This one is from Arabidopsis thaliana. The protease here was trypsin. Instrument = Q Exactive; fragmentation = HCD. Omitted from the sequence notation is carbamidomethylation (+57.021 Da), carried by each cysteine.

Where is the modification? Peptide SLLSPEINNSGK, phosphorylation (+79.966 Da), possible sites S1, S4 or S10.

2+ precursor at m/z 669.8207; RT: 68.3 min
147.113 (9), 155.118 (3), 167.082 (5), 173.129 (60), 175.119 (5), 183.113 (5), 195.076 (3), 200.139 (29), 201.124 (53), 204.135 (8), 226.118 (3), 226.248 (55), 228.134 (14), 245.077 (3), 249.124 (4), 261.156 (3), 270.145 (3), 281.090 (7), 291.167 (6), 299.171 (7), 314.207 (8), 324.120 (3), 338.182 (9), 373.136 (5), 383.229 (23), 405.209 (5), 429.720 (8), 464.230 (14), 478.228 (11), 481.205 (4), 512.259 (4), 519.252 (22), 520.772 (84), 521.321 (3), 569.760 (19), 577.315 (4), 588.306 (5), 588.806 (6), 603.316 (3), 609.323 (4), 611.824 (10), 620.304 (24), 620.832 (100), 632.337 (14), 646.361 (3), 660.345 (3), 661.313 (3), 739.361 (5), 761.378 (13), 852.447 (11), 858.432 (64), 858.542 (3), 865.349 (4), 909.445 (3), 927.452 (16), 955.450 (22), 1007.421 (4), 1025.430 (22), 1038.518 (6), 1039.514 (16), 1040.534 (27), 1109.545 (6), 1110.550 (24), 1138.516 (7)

The residue carrying it is S4: SLLS(+79.97)PEINNSGK. Placement on S4 fits b2 at 201.124, y10(2+) at 569.760 and y9 at 1025.430; placement on S1 does not. Checked against y5 at 519.252, y6 at 632.337 and y8 at 858.432: S4 fits, no fit for S10.

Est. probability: 0.99
Assignments: 147.113 (y1), 173.129 (a2), 183.113 (b2-H2O), 200.139 (IN-CO internal), 201.124 (b2), 204.135 (y2), 228.134 (IN internal), 281.090 (LS(+79.97) internal), 291.167 (y3), 314.207 (b3), 383.229 (b4-H3PO4), 405.209 (y4), 429.720 (y8(2+)), 464.230 (y9-H3PO4(2+)), 481.205 (b4), 519.252 (y5), 520.772 (y10-H3PO4(2+)), 569.760 (y10(2+)), 577.315 (y11-H3PO4(2+)), 609.323 (b6-H3PO4), 620.832 (p-H3PO4(2+)), 632.337 (y6), 761.378 (y7), 858.432 (y8), 927.452 (y9-H3PO4), 1007.421 (y9-H2O), 1025.430 (y9), 1040.534 (y10-H3PO4), 1138.516 (y10)